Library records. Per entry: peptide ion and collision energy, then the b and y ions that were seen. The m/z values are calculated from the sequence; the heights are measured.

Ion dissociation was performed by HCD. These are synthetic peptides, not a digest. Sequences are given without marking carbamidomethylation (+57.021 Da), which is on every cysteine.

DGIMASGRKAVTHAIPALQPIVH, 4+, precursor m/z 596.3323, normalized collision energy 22
156.0768 (8%) = y1
233.1446 (5%) = y4^2
255.1452 (4%) = y2
286.1397 (5%) = b3
297.1739 (4%) = y5^2
353.7159 (1%) = y6^2
437.7609 (100%) = y8^2
442.2312 (3%) = b13^3
465.2820 (35%) = y4
465.9102 (15%) = b14^3
503.6049 (37%) = b15^3
559.6349 (9%) = b17^3
593.3406 (8%) = y5
597.3296 (9%) = b18^3
632.3707 (1%) = y18^3
640.0157 (19%) = b19^3
656.0497 (5%) = y19^3
662.8431 (3%) = b13^2
698.3617 (17%) = b14^2
699.7299 (15%) = y20^3
706.4246 (3%) = y6
754.9037 (81%) = b15^2
777.4617 (1%) = y7
838.9487 (12%) = b17^2
874.5145 (25%) = y8
895.4907 (13%) = b18^2
959.5200 (3%) = b19^2

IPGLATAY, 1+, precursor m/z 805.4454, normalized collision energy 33
182.0812 (5%) = y1
211.1441 (13%) = b2
253.1183 (8%) = y2
268.1656 (100%) = b3
354.1660 (4%) = y3
381.2496 (27%) = b4
425.2031 (3%) = y4
452.2867 (33%) = b5
538.2871 (1%) = y5
553.3344 (14%) = b6
624.3715 (18%) = b7
692.3614 (62%) = y7

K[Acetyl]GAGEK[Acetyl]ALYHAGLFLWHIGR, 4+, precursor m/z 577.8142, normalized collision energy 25
228.1343 (39%) = b2
232.1404 (12%) = y2
241.6453 (27%) = y4^2
299.1714 (47%) = b3
328.1741 (4%) = b6^2
334.6850 (21%) = y5^2
345.2245 (32%) = y3
391.2270 (5%) = y6^2
436.2438 (11%) = y11^3
482.2834 (59%) = y4
485.2354 (4%) = b5
490.5982 (13%) = y12^3
528.2929 (4%) = y13^3
549.8140 (14%) = y9^2
551.9719 (3%) = y14^3
570.2958 (12%) = b10^2
585.3326 (21%) = y10^2
605.8144 (5%) = b11^2
608.6738 (23%) = y15^3
651.6880 (5%) = y16^3
653.8620 (32%) = y11^2
655.3409 (37%) = b6
668.3627 (39%) = y5
670.6951 (88%) = y17^3
690.8671 (26%) = b13^2
693.0388 (4%) = b18^3
694.3741 (100%) = y18^3
713.3813 (62%) = y19^3
726.3781 (18%) = b7
735.3937 (30%) = y12^2
764.4014 (39%) = b14^2
781.4468 (6%) = y6
791.9357 (21%) = y13^2
820.9434 (25%) = b15^2
827.4543 (32%) = y14^2
839.4622 (15%) = b8
912.5070 (12%) = y15^2
913.9830 (6%) = b16^2

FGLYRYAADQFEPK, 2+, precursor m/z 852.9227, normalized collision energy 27
147.1128 (6%) = y1
244.1656 (100%) = y2
373.2082 (5%) = y3
520.2766 (3%) = y4
529.2587 (2%) = b9^2
593.2880 (7%) = b10^2
637.3456 (3%) = b5
648.3351 (15%) = y5
666.8222 (4%) = b11^2
731.3435 (3%) = b12^2
763.3621 (2%) = y6
800.4090 (2%) = b6
871.4461 (4%) = b7
905.4363 (2%) = y8
942.4832 (4%) = b8
1057.5101 (37%) = b9
1068.4996 (2%) = y9
1185.5687 (12%) = b10
1332.6372 (12%) = b11
1461.6797 (86%) = b12

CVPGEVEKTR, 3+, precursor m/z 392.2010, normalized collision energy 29
175.1190 (8%) = y1
260.1064 (8%) = b2
276.1666 (6%) = y2
316.6899 (4%) = y5^2
381.2112 (3%) = y6^2
404.2616 (14%) = y3
409.7220 (17%) = y7^2
458.2484 (100%) = y8^2
533.3042 (25%) = y4
632.3726 (22%) = y5
761.4152 (15%) = y6
818.4366 (52%) = y7

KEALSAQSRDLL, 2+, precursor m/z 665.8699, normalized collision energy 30
132.1019 (3%) = y1
245.1860 (2%) = y2
258.1448 (24%) = b2
329.1819 (22%) = b3
442.2660 (23%) = b4
486.2671 (5%) = b9^2
516.3140 (5%) = y4
529.2980 (7%) = b5
543.7805 (40%) = b10^2
600.3351 (47%) = b6
601.8224 (1%) = y11^2
603.3461 (20%) = y5
728.3937 (5%) = b7
731.4046 (21%) = y6
802.4418 (37%) = y7
815.4258 (1%) = b8
889.4738 (100%) = y8
1002.5579 (38%) = y9
1073.5950 (80%) = y10
1086.5538 (2%) = b10
1202.6376 (47%) = y11

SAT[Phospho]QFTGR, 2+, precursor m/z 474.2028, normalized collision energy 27
159.0764 (32%) = b2
175.1190 (3%) = y1
232.1404 (14%) = y2
304.6612 (9%) = y5^2
333.1881 (35%) = y3
340.0904 (10%) = b3
430.6867 (1%) = y7^2
468.1490 (3%) = b4
480.2565 (100%) = y4
608.3151 (46%) = y5
789.3291 (8%) = y6

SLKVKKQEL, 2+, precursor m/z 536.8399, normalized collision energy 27
132.1019 (5%) = y1
201.1234 (15%) = b2
329.2183 (10%) = b3
406.7713 (8%) = b7^2
428.2867 (37%) = b4
436.7818 (100%) = y7^2
471.2926 (71%) = b8^2
493.3239 (19%) = y8^2
517.2980 (20%) = y4
645.3930 (44%) = y5
684.4767 (9%) = b6
744.4614 (54%) = y6
812.5353 (10%) = b7
872.5564 (48%) = y7